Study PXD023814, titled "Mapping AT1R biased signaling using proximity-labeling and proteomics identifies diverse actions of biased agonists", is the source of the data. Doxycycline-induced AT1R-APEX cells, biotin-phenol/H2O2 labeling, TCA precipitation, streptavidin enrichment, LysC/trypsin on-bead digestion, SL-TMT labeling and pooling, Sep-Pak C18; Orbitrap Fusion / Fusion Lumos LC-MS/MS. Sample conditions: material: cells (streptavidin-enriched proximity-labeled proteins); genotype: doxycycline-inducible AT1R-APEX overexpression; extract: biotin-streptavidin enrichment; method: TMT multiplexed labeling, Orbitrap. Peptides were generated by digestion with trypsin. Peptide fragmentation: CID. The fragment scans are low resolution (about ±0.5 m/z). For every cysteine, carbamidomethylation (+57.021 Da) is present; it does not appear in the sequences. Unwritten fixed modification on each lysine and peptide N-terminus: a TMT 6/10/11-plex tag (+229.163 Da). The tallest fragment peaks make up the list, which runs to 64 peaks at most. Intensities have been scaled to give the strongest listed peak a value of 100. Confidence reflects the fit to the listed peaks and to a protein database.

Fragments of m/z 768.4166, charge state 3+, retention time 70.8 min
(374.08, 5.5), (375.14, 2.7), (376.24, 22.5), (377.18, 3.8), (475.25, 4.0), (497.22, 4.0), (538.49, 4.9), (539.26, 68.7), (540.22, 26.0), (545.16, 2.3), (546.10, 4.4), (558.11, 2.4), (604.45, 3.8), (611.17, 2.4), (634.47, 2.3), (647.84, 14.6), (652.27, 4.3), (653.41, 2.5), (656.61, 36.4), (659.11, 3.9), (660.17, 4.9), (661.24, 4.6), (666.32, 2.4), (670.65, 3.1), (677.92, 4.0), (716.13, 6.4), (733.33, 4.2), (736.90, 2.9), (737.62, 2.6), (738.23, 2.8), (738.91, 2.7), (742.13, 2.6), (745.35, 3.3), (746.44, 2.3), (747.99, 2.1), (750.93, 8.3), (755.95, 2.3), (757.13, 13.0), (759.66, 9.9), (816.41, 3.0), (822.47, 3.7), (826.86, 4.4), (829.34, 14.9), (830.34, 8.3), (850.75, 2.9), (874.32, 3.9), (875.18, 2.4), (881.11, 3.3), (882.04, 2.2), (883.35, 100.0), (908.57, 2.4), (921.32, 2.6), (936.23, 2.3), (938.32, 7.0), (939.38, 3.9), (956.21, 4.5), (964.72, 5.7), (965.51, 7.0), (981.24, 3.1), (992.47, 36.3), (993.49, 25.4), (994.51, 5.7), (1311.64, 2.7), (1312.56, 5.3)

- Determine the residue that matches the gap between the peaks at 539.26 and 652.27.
  The spacing comes out at 113.01. That corresponds to leucine or isoleucine (L/I), residue mass 113.08.

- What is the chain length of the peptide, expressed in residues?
  Length: 16 residues.

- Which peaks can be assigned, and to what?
  376.24 = y1; 377.18 = y1 13C; 539.26 = y2; 558.11 = b3; 652.27 = y3; 656.61 = y9^2+; 829.34 = b6; 830.34 = b6 13C; 883.35 = b14^2+; 938.32 = y6; 939.38 = y6 13C; 992.47 = b7; 993.49 = b7 13C; 1311.64 = y9

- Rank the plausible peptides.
  NITTGLYPFEGDNIYK (0.99)

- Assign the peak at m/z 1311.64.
  m/z 1311.64 is due to y9, that is, the last 9 residues (PFEGDNIYK), charge 1+.